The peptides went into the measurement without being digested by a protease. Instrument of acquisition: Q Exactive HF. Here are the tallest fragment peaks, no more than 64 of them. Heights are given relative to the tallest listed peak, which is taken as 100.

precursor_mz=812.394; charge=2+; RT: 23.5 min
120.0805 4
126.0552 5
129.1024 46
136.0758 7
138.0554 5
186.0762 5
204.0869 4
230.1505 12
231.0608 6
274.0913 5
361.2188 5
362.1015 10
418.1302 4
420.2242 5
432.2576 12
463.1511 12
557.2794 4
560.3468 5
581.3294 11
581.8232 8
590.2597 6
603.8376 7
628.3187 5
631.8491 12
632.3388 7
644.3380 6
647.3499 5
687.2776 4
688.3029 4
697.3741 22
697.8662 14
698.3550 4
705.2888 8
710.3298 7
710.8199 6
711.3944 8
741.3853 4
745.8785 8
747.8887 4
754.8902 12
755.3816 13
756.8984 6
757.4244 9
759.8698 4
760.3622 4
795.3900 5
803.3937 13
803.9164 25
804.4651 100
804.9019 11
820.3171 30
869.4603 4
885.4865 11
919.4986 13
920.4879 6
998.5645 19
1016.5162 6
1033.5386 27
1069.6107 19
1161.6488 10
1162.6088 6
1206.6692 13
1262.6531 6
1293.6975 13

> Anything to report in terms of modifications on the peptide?
No modification to report.

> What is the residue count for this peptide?
Residues: 14.

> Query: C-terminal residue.
S, serine.

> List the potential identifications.
#1 DDMTKNDPFKARVS (0.99)

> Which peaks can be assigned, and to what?
804.4651 = y7, 820.3171 = b7, 1033.5386 = y9, 697.3741 = y12++, 697.8662 = y12++ isotope, 919.4986 = y8, 803.3937 = precursor-H2O++, 755.3816 = y13++ isotope, 230.1505 = internal TK, 631.8491 = y11++, 754.8902 = y13++, 463.1511 = b4, 432.2576 = y4, 581.3294 = y10++, 1161.6488 = y10, 362.1015 = b3, 581.8232 = y10++ isotope, 745.8785 = y13-H2O++, 705.2888 = b6, 710.3298 = b12++, 710.8199 = b12++ isotope, 1016.5162 = y9-NH3, 920.4879 = y8 isotope, 231.0608 = b2, 1262.6531 = y11, 361.2188 = y3, 560.3468 = y5, 759.8698 = b13++, 120.0805 = imm F, 687.2776 = b6-H2O, 760.3622 = b13++ isotope

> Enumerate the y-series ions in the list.
y3, y4, y5, y7, y8, y9, y10, y11, y12 and y13.

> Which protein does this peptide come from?
Zyxin (ZYX, Q15942), residues 156 to 169.